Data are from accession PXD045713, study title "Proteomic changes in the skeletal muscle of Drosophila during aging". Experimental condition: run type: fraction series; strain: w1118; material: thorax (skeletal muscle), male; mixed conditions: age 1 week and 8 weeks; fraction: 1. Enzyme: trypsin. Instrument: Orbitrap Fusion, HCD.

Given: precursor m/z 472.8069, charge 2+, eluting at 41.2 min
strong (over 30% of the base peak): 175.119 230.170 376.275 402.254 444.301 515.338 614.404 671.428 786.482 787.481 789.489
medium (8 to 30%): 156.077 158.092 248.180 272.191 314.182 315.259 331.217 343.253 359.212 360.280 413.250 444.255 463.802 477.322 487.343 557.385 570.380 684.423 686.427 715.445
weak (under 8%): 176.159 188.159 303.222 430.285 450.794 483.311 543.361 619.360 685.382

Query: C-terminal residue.
That is arginine (R).

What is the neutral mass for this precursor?
A neutral mass of 943.599 Da follows from (m/z − 1.00728) × 2.

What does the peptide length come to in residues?
Residue count: 7.

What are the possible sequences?
[+229.1629]-TALVGVR
Posterior probability: 0.99

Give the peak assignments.
158.092 = y1-NH3 | 175.119 = y1 | 230.170 = whole tag | 303.222 = a1 | 314.182 = y3-NH3 | 331.217 = b1 | 402.254 = b2 | 413.250 = y4-NH3 | 463.802 = p-H2O^2+ | 487.343 = a3 | 515.338 = b3 | 543.361 = y5 | 614.404 = b4 | 671.428 = b5

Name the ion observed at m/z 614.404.
The ion b4 gives the peak at m/z 614.404; it corresponds to the first 4 residues (TALV), charge 1+.